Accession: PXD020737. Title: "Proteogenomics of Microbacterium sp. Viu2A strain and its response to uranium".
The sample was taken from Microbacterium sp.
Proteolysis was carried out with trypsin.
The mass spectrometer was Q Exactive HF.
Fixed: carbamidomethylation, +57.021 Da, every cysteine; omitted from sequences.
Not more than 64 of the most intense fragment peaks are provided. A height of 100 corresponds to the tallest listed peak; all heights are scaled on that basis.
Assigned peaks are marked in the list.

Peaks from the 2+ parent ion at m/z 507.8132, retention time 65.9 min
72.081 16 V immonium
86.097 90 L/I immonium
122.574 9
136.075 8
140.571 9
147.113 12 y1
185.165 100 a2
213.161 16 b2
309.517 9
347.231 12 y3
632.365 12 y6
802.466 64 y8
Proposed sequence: LVGLGVESIK (high)
Modifications: none; Formula: C46H83N11O14; Calculated mass: 1013.6121 Da; Mass error: -0.2 ppm; Bond coverage: 4 of 9; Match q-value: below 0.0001; Protein: DNA-directed RNA polymerase subunit beta' (rpoC, A0AAJ5VCT3)